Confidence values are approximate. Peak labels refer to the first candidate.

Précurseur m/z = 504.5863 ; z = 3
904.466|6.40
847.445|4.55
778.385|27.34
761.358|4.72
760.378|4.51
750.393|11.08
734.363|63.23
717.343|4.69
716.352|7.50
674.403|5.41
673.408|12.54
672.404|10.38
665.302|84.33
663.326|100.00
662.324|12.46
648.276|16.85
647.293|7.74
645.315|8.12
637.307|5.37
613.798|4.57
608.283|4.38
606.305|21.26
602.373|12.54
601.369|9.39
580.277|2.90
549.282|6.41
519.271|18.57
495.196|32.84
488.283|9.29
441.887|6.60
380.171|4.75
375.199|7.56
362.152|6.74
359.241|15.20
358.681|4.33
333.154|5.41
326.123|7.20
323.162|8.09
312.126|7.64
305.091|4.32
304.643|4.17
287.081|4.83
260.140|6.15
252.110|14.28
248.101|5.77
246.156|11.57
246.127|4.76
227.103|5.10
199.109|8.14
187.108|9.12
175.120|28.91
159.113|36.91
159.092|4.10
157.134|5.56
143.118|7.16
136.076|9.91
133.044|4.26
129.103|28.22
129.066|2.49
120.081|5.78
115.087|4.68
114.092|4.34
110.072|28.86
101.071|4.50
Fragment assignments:
y1 +R 175.120
y2 +A 246.156
y3 +L 359.241
y4 +C[+57.0215] 519.271
y4++ 260.140
y5 +S 606.305
y6 +G 663.326
y7 +A 734.363
y8 +L 847.445
y9 +G 904.466
b2 +HN 252.110
b3 +Q 380.171
b4 +D 495.196
b4++ 248.101
b5 +L 608.283
b5++ 304.643
b6 +G 665.302
b6++ 333.154
b7 +L 778.385
y6-H2O 645.315
y6-H2O++ 323.162
y7-H2O 716.352
y7-NH3 717.343
y7-H2O++ 358.681
b6-H2O 647.293
b6-NH3 648.276
b7-H2O 760.378
b7-NH3 761.358
a6 637.307
a7 750.393
internal AG 129.066
internal GSC[+57.0215]-H2O 287.081
internal GSC[+57.0215] 305.091
Q immonium 101.071
H immonium 110.072
C(cam) immonium 133.044
Proposed peptide: HNQDLGLAGSC[+57.0215]LAR
Certainty: very strong
Close rivals: none close
Elemental formula: C61H102N22O21S | Mass error: +4.0 ppm | Backbone bonds with an ion: 12 of 13 | Protein match: Collagen alpha-2(IV) chain (COL4A2, P08572) | Position in protein: 1527-1540 | Termini: one end was not made by the enzyme | Residues whose order the peaks leave open: H1-N2

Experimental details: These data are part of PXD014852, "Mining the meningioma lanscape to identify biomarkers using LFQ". Taxonomy: Homo sapiens. Conditions of this sample: material: brain tumor tissue; clinical group: meningioma. The protease here was trypsin. The instrument in this experiment was Q Exactive; ions were fragmented by HCD.